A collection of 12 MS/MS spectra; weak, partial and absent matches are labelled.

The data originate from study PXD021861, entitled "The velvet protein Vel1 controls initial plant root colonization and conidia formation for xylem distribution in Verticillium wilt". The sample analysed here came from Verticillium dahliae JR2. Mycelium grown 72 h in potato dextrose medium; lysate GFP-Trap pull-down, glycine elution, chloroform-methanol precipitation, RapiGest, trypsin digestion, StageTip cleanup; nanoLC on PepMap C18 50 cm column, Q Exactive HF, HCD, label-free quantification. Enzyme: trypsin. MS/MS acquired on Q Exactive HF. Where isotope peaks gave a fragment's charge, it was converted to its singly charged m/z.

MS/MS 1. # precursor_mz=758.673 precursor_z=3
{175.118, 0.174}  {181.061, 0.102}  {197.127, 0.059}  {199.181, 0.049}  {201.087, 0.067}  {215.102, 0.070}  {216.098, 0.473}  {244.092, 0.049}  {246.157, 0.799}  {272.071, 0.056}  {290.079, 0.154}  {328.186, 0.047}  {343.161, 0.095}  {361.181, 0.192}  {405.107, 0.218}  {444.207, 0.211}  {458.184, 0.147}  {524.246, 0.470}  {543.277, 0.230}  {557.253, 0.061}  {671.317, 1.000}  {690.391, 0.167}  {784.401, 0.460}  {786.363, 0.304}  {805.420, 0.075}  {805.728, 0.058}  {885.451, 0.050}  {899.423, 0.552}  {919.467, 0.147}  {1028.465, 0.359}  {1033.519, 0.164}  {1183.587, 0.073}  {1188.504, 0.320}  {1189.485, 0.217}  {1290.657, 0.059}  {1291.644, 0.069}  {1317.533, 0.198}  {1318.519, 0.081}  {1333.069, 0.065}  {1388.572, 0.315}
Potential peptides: {"SQIDVQDVAEC[Carbamidomethyl]EDLFYDAR picked at isotope +1": "firm"}
Intensity explained: 82%
Matched peaks: y1 (175.118); int(AE) (201.087); int(DV) (215.102); b2 (216.098); int(QD) (244.092); y2 (246.157); int(EC[Carbamidomethyl]-H2O) (272.071); int(EC[Carbamidomethyl]) (290.079); int(IDV) (328.186); int(DVQ) (343.161); y3 (361.181); int(C[Carbamidomethyl]ED) (405.107); b4 (444.207); int(DVQD) (458.184); y4 (524.246); b5 (543.277); y5 (671.317); y6 (784.401); b7 (786.363); y7 (899.423); y8 (1028.465); y9 (1188.504); y10 (1317.533); y11 (1388.572)

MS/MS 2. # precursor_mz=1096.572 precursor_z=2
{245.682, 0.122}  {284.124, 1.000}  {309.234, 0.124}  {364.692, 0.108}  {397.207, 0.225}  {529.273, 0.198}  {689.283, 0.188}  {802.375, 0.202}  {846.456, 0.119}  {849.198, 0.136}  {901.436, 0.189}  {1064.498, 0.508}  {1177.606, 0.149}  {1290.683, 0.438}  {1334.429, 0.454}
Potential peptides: {"IGYIKQHALEHVEM[Oxidation]HLEK picked at isotope +1": "tentative"}
Matched peaks: y6 (802.375); y7 (901.436); b11 (1290.683)

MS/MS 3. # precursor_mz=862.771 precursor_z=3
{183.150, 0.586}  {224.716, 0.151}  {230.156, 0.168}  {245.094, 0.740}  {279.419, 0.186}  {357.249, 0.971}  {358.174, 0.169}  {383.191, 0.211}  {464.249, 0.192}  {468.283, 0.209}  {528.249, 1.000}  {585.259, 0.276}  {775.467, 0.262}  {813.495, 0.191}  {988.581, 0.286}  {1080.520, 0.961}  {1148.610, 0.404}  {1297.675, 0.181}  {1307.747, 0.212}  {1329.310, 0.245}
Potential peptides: {"IPDGIPSEEAAPM[Oxidation]LC[Carbamidomethyl]GGVTVFAPLK picked at isotope +1": "good"}
Intensity explained: 58%
Matched peaks: a2 (183.150); int(PM[Oxidation]) (245.094); y3 (357.249); b4 (383.191); y7 (775.467); y10 (988.581); b11 (1080.520); y11 (1148.610)

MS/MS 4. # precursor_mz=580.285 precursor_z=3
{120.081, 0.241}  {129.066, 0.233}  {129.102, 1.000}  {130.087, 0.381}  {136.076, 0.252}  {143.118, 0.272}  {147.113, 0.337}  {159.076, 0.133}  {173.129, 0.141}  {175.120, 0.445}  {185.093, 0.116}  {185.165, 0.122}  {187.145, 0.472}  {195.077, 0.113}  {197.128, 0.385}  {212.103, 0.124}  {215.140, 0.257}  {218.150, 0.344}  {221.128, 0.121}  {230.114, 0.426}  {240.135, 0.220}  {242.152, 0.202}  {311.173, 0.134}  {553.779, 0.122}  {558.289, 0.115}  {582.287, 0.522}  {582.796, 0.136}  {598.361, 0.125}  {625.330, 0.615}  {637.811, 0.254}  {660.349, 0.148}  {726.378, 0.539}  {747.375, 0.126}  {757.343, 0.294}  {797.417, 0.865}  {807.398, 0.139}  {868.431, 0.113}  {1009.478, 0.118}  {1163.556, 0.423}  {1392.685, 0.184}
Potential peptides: {"AGLTQGPEM[Carbamidomethyl]ATSYSLR": "speculative", "AGLTQGPE[Carbamidomethyl]MATSYSLR": "speculative"}
Positional isomers that this scan does not fully resolve.
Matched peaks (best match): b2 (129.066); imm(Y) (136.076); y1 (175.120); b3 (242.152); b7 (625.330); y6 (726.378); y7 (797.417)

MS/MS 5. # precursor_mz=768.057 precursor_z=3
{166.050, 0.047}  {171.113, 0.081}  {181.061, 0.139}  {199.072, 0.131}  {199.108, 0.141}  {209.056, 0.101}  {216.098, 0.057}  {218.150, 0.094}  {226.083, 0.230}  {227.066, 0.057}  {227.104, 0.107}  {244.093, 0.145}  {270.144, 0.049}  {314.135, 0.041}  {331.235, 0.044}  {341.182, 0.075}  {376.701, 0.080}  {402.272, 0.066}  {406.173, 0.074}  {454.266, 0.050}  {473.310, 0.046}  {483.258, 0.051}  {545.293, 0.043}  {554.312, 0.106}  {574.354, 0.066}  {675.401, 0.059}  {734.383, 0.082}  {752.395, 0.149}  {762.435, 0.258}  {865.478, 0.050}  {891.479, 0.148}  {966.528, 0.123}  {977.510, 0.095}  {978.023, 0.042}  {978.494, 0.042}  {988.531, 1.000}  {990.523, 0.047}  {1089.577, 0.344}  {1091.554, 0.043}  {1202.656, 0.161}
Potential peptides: no reliable match

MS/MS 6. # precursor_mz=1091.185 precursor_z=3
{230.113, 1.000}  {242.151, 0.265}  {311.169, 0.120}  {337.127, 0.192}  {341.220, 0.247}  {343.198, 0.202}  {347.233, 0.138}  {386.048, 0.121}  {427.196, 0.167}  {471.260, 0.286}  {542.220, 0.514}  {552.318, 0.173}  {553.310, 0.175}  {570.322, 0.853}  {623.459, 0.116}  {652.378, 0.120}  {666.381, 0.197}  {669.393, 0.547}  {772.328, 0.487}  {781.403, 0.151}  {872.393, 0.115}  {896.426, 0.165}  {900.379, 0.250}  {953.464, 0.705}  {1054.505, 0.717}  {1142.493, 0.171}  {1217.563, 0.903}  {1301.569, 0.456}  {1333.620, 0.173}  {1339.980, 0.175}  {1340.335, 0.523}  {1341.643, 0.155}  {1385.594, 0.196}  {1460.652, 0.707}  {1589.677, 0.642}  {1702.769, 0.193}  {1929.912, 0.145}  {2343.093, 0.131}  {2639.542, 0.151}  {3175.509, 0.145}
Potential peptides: {"TQLQVVPGSGQDMVQLENEYTGDDFTASLK picked at isotope +1": "firm"}
Intensity explained: 75% | From protein: Translocase of outer membrane 40 kDa subunit (BJF96_g6014, A0A2J8DV97)
Matched peaks: b2 (230.113); int(QL) (242.151); int(LQV) (341.220); b3 (343.198); y3 (347.233); int(PGSGQ) (427.196); b4 (471.260); int(PGSGQD) (542.220); b5-H2O (552.318); b5 (570.322); b6-NH3 (652.378); y6 (666.381); b6 (669.393); y7 (781.403); y8 (896.426); y9 (953.464); y10 (1054.505); y11 (1217.563); y24^2 (1301.569); b13 (1341.643); y13 (1460.652); y14 (1589.677); y15 (1702.769); y17 (1929.912)

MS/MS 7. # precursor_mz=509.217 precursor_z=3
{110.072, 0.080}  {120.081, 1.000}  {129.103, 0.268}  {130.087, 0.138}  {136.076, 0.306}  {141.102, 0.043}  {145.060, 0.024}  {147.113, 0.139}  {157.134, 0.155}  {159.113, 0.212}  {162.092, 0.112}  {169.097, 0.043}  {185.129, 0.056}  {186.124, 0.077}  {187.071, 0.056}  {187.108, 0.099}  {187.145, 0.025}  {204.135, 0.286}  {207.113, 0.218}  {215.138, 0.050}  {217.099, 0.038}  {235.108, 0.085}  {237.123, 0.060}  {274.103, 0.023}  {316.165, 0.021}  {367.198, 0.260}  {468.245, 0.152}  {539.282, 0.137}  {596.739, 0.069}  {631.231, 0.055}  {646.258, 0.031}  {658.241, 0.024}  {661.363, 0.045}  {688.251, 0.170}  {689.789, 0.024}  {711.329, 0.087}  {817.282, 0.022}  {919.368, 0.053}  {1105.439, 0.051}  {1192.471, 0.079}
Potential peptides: {"FSVSGEGEGDATYGK and a sodium ion in place of a proton (+21.982 Da), position not fixed by the fragments": "good"}
From protein: Green fluorescent protein (GFP, P42212)
Matched peaks: imm(F) (120.081); y1-H2O (129.103); y1-NH3 (130.087); imm(Y) (136.076); int(SG) (145.060); y1 (147.113); y2-H2O (186.124); int(GE) (187.071); y2-NH3 (187.108); y2 (204.135); a2 (207.113); b2-H2O (217.099); b2 (235.108); int(SGE) (274.103); b3-H2O (316.165); y3 (367.198); y4 (468.245); y5 (539.282); y12^2 (596.739); y14^2 (689.789); y7 (711.329); y9 (919.368); y11 (1105.439); y12 (1192.471)

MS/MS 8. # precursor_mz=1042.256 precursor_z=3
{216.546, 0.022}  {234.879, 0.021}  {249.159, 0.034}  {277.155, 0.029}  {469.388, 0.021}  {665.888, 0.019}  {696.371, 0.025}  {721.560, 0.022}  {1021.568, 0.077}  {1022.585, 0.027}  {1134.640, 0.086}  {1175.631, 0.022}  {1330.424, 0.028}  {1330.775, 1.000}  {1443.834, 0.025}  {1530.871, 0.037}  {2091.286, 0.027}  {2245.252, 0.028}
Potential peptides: {"IYLADKDVGVTSFALSLPVLEYQTLVLR picked at isotope +1": "good"}
Intensity explained: 87% | From protein: Coatomer subunit beta' (BJF96_g3590, A0A2J8CRP9)
Matched peaks: a2 (249.159); b2 (277.155); y11^2 (665.888); b13-H2O^2 (696.371); y8 (1021.568); y9 (1134.640); b11 (1175.631); y11 (1330.775); y12 (1443.834); y13 (1530.871)

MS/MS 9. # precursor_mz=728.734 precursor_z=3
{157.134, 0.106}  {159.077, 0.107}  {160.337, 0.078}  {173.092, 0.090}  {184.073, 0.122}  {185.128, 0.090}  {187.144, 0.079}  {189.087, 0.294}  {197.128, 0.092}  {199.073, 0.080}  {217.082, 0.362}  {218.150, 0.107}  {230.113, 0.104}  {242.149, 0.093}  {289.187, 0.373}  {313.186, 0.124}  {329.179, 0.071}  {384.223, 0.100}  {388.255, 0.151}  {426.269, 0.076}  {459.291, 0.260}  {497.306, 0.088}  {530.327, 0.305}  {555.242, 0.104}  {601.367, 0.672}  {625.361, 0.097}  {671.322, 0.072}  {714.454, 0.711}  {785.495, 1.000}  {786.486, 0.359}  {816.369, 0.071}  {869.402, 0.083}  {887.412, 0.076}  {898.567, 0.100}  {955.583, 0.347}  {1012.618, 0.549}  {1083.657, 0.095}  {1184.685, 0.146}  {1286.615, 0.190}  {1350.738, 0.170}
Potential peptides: {"SEN[Deamidated]AGIAATAITAGGIALAAAVAAK": "good"}
Intensity explained: 82%
Matched peaks: int(IA-CO) (157.134); int(AT) (173.092); int(IA) (185.128); a2 (189.087); b2-H2O (199.073); b2 (217.082); y2 (218.150); int(TAG) (230.113); int(AGI) (242.149); y3 (289.187); int(AGIA) (313.186); y4 (388.255); y5 (459.291); y6 (530.327); b6-H2O (555.242); y7 (601.367); y8 (714.454); y9 (785.495); b9 (816.369); b10-H2O (869.402); b10 (887.412); y10 (898.567); y11 (955.583); y12 (1012.618); y13 (1083.657); y14 (1184.685); b15 (1286.615)

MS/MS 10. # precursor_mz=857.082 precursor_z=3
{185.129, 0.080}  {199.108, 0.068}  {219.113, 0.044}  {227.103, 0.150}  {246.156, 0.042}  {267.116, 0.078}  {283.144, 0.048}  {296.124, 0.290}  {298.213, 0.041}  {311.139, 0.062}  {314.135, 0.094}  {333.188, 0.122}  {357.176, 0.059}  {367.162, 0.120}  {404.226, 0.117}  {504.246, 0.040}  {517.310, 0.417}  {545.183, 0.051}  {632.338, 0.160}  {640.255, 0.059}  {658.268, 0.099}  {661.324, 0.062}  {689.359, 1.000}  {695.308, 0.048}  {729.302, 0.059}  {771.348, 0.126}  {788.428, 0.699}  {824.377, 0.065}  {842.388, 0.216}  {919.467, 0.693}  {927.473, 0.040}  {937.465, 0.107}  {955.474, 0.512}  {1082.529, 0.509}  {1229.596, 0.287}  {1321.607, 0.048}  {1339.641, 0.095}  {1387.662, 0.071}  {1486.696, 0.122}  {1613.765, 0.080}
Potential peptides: {"AILN[Deamidated]GEGDALPESAFYMVGDLASAR picked at isotope +1": "good"}
Intensity explained: 91% | From protein: ATP synthase subunit beta (BJF96_g6246, A0A2J8CRE1)
Matched peaks: b2 (185.129); int(PE-CO) (199.108); int(AF) (219.113); int(PE) (227.103); y2 (246.156); int(FY-CO) (283.144); int(PES-H2O) (296.124); b3 (298.213); int(FY) (311.139); int(PES) (314.135); y3 (333.188); int(GDAL) (357.176); y4 (404.226); y5 (517.310); y6 (632.338); y7 (689.359); int(PESAFY) (695.308); b8 (771.348); y8 (788.428); b9-H2O (824.377); b9 (842.388); y9 (919.467); a10 (927.473); b10-H2O (937.465); b10 (955.474); y10 (1082.529); y11 (1229.596); b14 (1339.641); y13 (1387.662); b15 (1486.696); y15 (1613.765)

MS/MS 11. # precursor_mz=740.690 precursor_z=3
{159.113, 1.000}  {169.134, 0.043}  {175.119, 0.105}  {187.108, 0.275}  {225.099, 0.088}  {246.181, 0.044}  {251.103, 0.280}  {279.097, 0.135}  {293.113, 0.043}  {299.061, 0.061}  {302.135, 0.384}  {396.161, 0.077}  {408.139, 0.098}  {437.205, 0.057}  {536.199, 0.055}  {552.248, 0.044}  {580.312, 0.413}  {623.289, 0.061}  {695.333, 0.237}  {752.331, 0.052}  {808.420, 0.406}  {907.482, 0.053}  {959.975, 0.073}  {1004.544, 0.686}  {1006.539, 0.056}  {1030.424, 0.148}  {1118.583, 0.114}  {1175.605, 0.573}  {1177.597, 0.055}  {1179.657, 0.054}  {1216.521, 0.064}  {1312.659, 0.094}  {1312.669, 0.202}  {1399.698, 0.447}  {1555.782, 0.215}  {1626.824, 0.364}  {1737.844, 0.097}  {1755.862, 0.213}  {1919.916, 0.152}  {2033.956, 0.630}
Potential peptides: {"SVDYEAGVSHGNPVIDYLER": "firm"}
Intensity explained: 88% | Cleavage: one end was not made by the enzyme
Matched peaks: a2 (159.113); y1 (175.119); b2 (187.108); int(SH) (225.099); int(DY-CO) (251.103); int(DY) (279.097); int(YE) (293.113); b3 (302.135); int(SHGN) (396.161); int(DYE) (408.139); y4 (580.312); y5 (695.333); y6 (808.420); y7 (907.482); y17^2 (959.975); y8 (1004.544); y9 (1118.583); y10 (1175.605); b12 (1216.521); y11 (1312.669); y12 (1399.698); y14 (1555.782); y15 (1626.824); y16-H2O (1737.844); y16 (1755.862); y18 (2033.956)

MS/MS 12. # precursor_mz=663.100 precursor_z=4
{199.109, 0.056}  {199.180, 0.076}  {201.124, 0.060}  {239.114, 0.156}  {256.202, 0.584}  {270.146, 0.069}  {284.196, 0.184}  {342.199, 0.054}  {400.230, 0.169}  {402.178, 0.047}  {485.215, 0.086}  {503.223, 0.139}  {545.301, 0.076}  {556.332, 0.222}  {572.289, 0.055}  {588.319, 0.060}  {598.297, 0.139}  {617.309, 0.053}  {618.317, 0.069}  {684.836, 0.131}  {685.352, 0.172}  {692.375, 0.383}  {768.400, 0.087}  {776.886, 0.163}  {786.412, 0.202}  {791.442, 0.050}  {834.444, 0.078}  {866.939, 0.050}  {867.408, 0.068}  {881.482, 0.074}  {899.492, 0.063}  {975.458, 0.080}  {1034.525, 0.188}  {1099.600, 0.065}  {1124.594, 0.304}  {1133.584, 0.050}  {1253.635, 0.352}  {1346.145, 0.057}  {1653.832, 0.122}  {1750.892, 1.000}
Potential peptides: {"[Carbamidomethyl]-ILYTHTIPTALDEPWLGDRPQR": "speculative"}
Matched peaks: int(PT) (199.109); int(TH) (239.114); a2 (256.202); int(PTA) (270.146); b2 (284.196); y3 (400.230); int(YTH) (402.178); int(YTHT) (503.223); y4 (556.332); y10-H2O^2 (618.317); y11^2 (684.836); b6-H2O (768.400); b6 (786.412); y15-H2O^2 (866.939); b7-H2O (881.482); b7 (899.492); y9 (1124.594); y10 (1253.635); y14 (1653.832); y15 (1750.892)